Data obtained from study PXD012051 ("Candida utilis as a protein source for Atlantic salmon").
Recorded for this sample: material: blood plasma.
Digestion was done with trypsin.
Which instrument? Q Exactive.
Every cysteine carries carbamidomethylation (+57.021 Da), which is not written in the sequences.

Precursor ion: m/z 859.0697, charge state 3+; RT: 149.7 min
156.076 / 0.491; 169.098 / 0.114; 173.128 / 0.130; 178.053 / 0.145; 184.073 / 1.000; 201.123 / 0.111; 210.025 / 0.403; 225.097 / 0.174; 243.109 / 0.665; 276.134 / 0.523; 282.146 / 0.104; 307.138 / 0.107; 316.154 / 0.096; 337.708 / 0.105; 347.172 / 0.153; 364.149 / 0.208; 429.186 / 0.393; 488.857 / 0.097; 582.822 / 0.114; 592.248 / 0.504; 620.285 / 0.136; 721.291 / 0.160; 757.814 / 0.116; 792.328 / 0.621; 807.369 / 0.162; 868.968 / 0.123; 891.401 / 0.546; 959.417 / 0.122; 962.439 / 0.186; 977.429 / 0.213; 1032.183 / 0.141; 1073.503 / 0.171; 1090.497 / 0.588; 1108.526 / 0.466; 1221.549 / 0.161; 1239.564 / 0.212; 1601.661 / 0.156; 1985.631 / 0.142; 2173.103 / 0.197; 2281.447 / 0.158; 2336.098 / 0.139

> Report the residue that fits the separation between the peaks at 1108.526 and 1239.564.
Gap: 131.038 | Match: methionine (M) | Residue mass: 131.040

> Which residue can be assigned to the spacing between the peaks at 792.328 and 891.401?
Difference 99.073, in line with valine (V) (residue mass 99.068).

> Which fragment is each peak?
156.08 y1 +H; 243.11 y2 +S; 429.19 y3 +W; 592.25 y4 +Y; 721.29 y5 +E; 792.33 y6 +A; 891.40 y7 +V; 962.44 y8 +A; 1090.50 y9 +Q; 807.37 b9; 1108.53 b12 +STI; 1239.56 b13 +M; 225.10 y2-18; 977.43 b11-18; 1221.55 b13-18; 276.13 FQ internal; 347.17 FQA internal; 364.15 AEY internal

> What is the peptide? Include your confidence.
VGGGYGSTQSTIMVFQAVAEYWSH
Match probability: 99%

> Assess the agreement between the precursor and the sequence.
Calc. m/z 859.0689, error +0.9 ppm.

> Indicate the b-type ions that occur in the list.
b9, b12 and b13.

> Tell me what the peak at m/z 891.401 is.
m/z 891.401 = y7; the last 7 residues (VAEYWSH), charge 1+.